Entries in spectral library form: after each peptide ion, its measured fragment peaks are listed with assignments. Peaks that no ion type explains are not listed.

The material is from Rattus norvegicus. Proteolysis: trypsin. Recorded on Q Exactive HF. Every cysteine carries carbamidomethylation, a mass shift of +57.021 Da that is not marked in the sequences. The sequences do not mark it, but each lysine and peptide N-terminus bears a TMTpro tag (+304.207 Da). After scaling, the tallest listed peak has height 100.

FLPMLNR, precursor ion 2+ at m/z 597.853
[112.0868, 3] "immonium R-NH3"
[158.0923, 4] "y1-NH3"
[175.1188, 24] "y1"
[272.1352, 9] "y2-NH3"
[305.2142, 5] "intact tag"
[385.2191, 4] "y3-NH3"
[424.2875, 4] "a1"
[452.2824, 18] "b1"
[565.3665, 32] "b2"
[613.3122, 16] "y5-NH3"
[630.3389, 18] "y5"
[726.3966, 5] "y6-NH3"
[743.4230, 9] "y6"
[765.4641, 4] "a4"
[793.4595, 20] "b4"
[906.5439, 5] "b5"
[1194.6971, 100] "precursor"
Match confidence: 99%

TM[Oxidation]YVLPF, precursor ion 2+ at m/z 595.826
[120.0807, 5] "immonium F"
[136.0756, 27] "immonium Y"
[166.0862, 2] "y1"
[183.1490, 2] "LP-CO internal"
[211.1440, 2] "LP internal"
[263.1389, 100] "y2"
[305.2143, 2] "intact tag"
[376.2230, 4] "y3"
[378.2668, 1] "a1"
[406.2619, 10] "b1"
[489.2991, 6] "b2-CH4SO"
[535.2867, 13] "b2-H2O"
[553.2972, 38] "b2"
[652.3623, 20] "b3-CH4SO"
[688.3657, 15] "a3"
[716.3605, 61] "b3"
[751.4305, 30] "b4-CH4SO"
[787.4337, 13] "a4"
[815.4287, 40] "b4"
[864.5143, 11] "b5-CH4SO"
[900.5177, 3] "a5"
[928.5128, 11] "b5"
Match confidence: 98%

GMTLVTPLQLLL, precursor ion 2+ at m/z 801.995
[183.1492, 11] "PL-CO internal"
[211.1442, 13] "PL internal"
[214.1551, 3] "LQ-CO internal"
[227.1756, 4] "y2-H2O"
[242.1500, 6] "LQ internal"
[339.2027, 42] "PLQ internal"
[355.2340, 3] "LQL internal"
[440.2500, 7] "TPLQ internal"
[452.2870, 7] "PLQL internal"
[493.2768, 4] "b2"
[594.3242, 13] "b3"
[679.4122, 4] "a4"
[707.4085, 39] "b4"
[778.4810, 4] "a5"
[806.4766, 58] "b5"
[879.5286, 3] "a6"
[889.5136, 30] "b6-H2O"
[907.5240, 100] "b6"
[986.5657, 7] "b7-H2O"
[1004.5773, 3] "b7"
[1117.6622, 10] "b8"
[1245.7198, 4] "b9"
[1358.8040, 6] "b10"
Match confidence: 99%